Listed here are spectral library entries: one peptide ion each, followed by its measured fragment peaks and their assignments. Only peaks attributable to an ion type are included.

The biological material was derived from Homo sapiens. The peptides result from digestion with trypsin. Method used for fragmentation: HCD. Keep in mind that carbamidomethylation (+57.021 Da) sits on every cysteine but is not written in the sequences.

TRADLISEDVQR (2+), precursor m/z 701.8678
101.071	178	imm(Q)
102.055	133	imm(E)
112.088	140	imm(R-17)
158.093	114	y1-17
175.119	820	y1
183.113	184	IS-18 internal
201.124	96	IS internal
241.130	319	b2-17
286.152	185	y2-17
402.247	999	y3
427.196	105	b4-17
444.222	679	b4
517.276	191	y4
540.278	91	b5-17
557.306	97	b5
670.390	151	b6
692.861	196	precursor-18(2+)
693.363	236	precursor-17(2+)
733.349	305	y6
846.434	203	y7
886.464	126	b8
959.522	493	y8
1001.495	809	b9
1074.546	112	y9
1100.561	118	b10
1145.582	285	y10
1228.620	136	b11
Estimated probability: 99%

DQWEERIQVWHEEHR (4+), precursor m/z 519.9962
158.093	104	y1-17
159.092	999	imm(W)
175.120	877	y1
226.083	133	b2-18
227.066	221	b2-17
242.150	117	IQ internal
244.094	329	b2
312.179	398	y2
354.166	404	y5(2+)
447.207	127	y6(2+)
506.925	347	y11(3+)
549.938	500	y12(3+)
552.257	132	y4-18
570.264	673	y4
611.966	567	y13(3+)
695.355	100	y10(2+)
707.325	721	y5
759.877	130	y11(2+)
824.408	214	y12(2+)
893.400	205	y6
Estimated probability: 99%

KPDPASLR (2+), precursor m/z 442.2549
70.066	290	imm(P)
84.082	999	imm(K-17)
86.097	370	imm(L/I)
88.040	22	imm(D)
101.108	78	a1
112.088	45	imm(R-17)
158.093	31	y1-17
175.120	141	y1
226.156	81	b2
272.168	69	y5(2+)
284.124	37	DPA internal
323.173	54	b3-18
341.184	65	b3
369.216	24	PASL internal
378.208	50	y7(2+)
433.250	48	precursor-18(2+)
433.744	92	precursor-17(2+)
543.327	473	y5
658.351	49	y6
755.406	118	y7
Estimated probability: 95%